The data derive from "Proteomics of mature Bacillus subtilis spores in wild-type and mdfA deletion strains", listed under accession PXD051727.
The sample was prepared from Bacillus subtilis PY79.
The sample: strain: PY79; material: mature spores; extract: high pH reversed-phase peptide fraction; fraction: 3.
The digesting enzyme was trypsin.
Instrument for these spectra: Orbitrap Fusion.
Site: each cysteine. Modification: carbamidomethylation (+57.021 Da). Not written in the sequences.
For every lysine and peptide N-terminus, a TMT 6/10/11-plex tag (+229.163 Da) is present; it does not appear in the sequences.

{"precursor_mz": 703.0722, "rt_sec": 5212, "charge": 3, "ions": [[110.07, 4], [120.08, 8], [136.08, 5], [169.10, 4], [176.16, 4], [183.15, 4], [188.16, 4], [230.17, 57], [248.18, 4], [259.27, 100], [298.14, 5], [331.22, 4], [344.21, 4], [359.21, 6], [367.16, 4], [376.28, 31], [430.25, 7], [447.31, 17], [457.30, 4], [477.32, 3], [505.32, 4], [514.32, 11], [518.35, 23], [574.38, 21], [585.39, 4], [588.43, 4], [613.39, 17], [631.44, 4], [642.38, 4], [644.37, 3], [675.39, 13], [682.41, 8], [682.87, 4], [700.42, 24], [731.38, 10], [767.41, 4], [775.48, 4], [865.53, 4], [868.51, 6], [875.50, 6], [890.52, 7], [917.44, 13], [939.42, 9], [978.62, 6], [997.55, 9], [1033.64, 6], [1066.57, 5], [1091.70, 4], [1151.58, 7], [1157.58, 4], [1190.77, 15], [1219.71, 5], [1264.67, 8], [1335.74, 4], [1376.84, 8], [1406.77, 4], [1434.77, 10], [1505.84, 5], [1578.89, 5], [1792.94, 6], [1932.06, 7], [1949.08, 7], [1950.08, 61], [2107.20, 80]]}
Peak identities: none made
Plausible peptides: not identified
Neutral mass: 2106.195 Da